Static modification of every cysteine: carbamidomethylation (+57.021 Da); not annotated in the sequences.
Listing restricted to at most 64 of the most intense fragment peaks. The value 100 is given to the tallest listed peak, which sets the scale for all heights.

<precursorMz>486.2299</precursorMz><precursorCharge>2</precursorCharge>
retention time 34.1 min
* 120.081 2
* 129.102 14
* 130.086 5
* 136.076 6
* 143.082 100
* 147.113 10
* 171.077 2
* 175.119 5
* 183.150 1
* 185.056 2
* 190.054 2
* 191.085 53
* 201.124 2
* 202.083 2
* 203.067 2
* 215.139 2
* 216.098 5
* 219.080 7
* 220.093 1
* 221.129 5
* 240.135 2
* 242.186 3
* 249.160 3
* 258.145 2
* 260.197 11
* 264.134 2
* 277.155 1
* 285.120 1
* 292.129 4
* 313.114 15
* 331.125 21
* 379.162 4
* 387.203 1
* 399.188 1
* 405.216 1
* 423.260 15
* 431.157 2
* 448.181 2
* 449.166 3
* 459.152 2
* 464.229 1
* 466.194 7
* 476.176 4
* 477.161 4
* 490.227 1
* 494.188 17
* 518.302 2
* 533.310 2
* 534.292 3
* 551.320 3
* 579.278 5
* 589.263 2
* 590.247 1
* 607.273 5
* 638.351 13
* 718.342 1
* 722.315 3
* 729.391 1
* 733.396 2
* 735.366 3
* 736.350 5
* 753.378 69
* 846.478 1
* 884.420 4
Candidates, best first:
* SMN[Deamidated]SQYLK	near certain
Mods: deamidation on N3 | Calculated mass: 970.4430 Da | Mass error: +2.3 ppm | From protein: Lysosomal protective protein (CTSA, P10619) | Organism: Homo sapiens | Precursor neutral mass: 970.445 Da | Residues the ladder does not order: none
Ions assigned:
- 129.10: y1-H2O
- 130.09: y1-NH3
- 136.08: Imm-Y
- 147.11: y1
- 185.06: N[Deamidated]S-H2O internal
- 191.09: a2
- 203.07: N[Deamidated]S internal
- 216.10: SQ internal
- 219.08: b2
- 242.19: y2-H2O
- 249.16: YL-CO internal
- 260.20: y2
- 264.13: QY-CO internal
- 277.16: YL internal
- 292.13: QY internal
- 313.11: N[Deamidated]SQ-H2O internal
- 331.13: N[Deamidated]SQ internal
- 379.16: SQY internal
- 405.22: QYL internal
- 423.26: y3
- 494.19: N[Deamidated]SQY internal
- 533.31: y4-H2O
- 534.29: y4-NH3
- 551.32: y4
- 638.35: y5
- 735.37: y6-H2O
- 736.35: y6-NH3
- 753.38: y6
- 884.42: y7

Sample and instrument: Sample from Homo sapiens. Conditions of this sample: clinical group: histologically normal; time: adult; material: testis; extract: basic reversed-phase peptide fractionation; method: basic reversed-phase fractionation, LTQ Orbitrap Elite; fraction: 21. Cleavage enzyme: trypsin. Precursors were fragmented using HCD.